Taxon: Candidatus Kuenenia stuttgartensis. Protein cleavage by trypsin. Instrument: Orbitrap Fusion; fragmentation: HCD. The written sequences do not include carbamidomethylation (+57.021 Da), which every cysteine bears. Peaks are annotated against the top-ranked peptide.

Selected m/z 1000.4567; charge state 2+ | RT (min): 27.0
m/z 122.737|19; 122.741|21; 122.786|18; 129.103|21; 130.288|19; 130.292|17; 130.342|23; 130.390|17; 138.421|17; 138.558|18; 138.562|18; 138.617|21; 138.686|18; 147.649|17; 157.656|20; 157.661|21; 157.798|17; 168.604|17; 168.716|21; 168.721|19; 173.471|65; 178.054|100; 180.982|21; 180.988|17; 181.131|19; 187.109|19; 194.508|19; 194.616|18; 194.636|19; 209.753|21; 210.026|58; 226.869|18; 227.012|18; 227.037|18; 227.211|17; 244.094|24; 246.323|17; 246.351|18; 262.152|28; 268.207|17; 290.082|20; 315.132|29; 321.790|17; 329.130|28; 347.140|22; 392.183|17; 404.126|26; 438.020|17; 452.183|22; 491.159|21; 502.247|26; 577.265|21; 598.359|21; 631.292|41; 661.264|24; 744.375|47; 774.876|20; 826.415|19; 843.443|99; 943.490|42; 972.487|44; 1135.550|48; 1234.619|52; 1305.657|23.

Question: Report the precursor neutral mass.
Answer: Mass (neutral) 1998.899 Da, computed as (m/z − 1.00728) × 2.

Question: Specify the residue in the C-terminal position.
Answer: Serine, i.e. S.

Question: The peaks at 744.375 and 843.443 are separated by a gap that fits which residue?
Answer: The spacing of 99.068 matches valine (V), whose residue mass is 99.068.

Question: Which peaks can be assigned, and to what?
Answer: 452.18 [y4]; 502.25 [b4]; 631.29 [b5]; 744.38 [b6]; 843.44 [b7]; 972.49 [b8]; 1135.55 [b9]; 1234.62 [b10]; 1305.66 [b11]; 774.88 [b13^2]; 187.11 [y2-H2O]; 826.42 [b7-NH3]; 315.13 [internal ANE]; 329.13 [internal CSV-H2O]; 347.14 [internal CSV]; 392.18 [internal VEY]; 404.13 [internal NEC]; 491.16 [internal NECS]

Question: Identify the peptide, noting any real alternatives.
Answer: MNKQELVEYVANECSVS
Confidence in the match: secure, 99%

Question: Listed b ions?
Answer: b4, b5, b6, b7, b8, b9, b10, b11 and b13.

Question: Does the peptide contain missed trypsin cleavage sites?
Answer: The peptide has 1, after K3.

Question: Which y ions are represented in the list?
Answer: y4.